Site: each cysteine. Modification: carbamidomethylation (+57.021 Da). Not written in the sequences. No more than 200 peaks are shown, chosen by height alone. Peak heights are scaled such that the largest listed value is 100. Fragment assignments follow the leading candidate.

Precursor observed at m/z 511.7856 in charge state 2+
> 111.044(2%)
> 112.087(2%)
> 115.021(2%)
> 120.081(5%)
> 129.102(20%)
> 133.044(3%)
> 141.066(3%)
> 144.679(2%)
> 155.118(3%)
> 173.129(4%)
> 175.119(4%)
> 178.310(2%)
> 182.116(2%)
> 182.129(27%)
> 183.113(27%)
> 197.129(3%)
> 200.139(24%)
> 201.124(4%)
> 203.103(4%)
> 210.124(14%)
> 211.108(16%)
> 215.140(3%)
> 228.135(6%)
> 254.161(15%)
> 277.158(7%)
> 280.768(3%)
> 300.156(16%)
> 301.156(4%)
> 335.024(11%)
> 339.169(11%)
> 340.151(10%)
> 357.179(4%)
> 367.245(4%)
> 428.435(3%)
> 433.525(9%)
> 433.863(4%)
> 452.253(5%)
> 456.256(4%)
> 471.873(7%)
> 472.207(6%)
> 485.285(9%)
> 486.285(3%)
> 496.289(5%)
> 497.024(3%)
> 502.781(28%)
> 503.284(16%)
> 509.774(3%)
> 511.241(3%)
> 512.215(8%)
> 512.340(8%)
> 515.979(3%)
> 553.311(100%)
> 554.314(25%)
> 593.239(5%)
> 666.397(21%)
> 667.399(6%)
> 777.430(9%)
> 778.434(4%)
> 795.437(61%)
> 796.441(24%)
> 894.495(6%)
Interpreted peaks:
- 203.10: y2 +PS
- 300.16: y3 +P
- 456.26: y4 +R
- 553.31: y5 +P
- 277.16: y5^2+
- 666.40: y6 +L
- 795.44: y7 +E
- 894.50: y8 +V
- 228.14: b2 +QV
- 357.18: b3 +E
- 777.43: y7-18
- 210.12: b2-18
- 211.11: b2-17
- 339.17: b3-18
- 340.15: b3-17
- 452.25: b4-18
- 200.14: a2
- 502.78: prec-18^2+
- 254.16: int(PR)
- 367.25: int(LPR)
- 496.29: int(ELPR)
- 112.09: imm. R-17
- 503.28: prec-18^2+ 13C
- 554.31: y5 13C
- 667.40: y6 13C
- 778.43: y7-18 13C
- 796.44: y7 13C
Best hit: QVELPRPPS
Reliability: almost certain, 99%
Chemical formula: C45H75N13O14
Calculated monoisotopic mass: 1021.5556 Da
Precursor mass error: +1.0 ppm
Cleavages seen: 7 of 8
Neutral mass: 1021.557 Da
Residues the ladder does not order: P8-S9

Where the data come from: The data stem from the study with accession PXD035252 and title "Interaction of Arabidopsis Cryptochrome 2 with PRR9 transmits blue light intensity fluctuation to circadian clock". Species: Arabidopsis thaliana. The sample: genotype: PRR9:PRR9-GFP transgenic; material: seedlings; treatment: blue light 40 µmol m-2 s-1; time: 5 h blue light from ZT0 (ZT5); medium: MS medium with 3% sucrose; extract: GFP-Trap immunoprecipitation of PRR9-GFP, on-bead trypsin digest. The protein sample was treated with trypsin for digestion. For these measurements the instrument was Orbitrap Fusion Lumos and fragmentation was done by HCD.